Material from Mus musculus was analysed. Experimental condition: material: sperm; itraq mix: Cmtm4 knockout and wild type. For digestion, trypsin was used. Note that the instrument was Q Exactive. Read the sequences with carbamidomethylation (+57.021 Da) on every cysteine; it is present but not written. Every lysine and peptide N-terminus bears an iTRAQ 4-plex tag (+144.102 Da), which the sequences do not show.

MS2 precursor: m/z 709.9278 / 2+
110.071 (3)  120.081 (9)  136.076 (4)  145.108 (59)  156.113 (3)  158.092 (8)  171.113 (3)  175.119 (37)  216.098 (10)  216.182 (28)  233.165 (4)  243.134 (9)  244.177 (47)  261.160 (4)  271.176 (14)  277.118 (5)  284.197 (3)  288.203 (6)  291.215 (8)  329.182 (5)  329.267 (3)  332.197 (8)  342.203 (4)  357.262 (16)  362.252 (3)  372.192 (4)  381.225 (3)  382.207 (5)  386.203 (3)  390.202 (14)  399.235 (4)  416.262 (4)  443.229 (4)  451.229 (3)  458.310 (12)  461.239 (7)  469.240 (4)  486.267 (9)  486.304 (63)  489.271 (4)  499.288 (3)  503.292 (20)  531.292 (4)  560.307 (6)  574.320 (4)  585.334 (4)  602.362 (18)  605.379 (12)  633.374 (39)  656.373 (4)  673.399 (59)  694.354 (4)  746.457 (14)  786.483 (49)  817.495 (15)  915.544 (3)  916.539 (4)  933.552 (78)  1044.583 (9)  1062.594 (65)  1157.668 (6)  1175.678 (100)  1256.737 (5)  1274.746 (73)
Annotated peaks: 175.119 y1, 288.203 y2, 416.262 y3, 503.292 y4, 602.362 y5, 673.399 y6, 786.483 y7, 933.552 y8, 1062.594 y9, 1175.678 y10, 244.177 b1, 357.262 b2, 486.304 b3, 633.374 b4, 746.457 b5, 817.495 b6, 158.092 y1-NH3, 271.176 y2-NH3, 399.235 y3-NH3, 486.267 y4-NH3, 585.334 y5-NH3, 656.373 y6-NH3, 915.544 y8-H2O, 1044.583 y9-H2O, 1157.668 y10-H2O, 216.182 a1, 329.267 a2, 458.310 a3, 605.379 a4, 171.113 int(AV), 216.098 int(SQ), 233.165 int(FI-CO), 243.134 int(LE), 261.160 int(FI), 277.118 int(EF), 284.197 int(IAV), 329.182 int(SQL), 332.197 int(FIA), 372.192 int(LEF-H2O), 386.203 int(AVSQ), 390.202 int(LEF), 461.239 int(EFIA), 120.081 Imm-F, 145.108 intact tag
Matches:
#1 VLEFIAVSQLR (secure, 99%)
Calculated mass: 1417.8415 Da | Matched intensity: 86% | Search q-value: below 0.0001 | Precursor neutral mass: 1417.841 Da | Order not fixed by the main ion series: none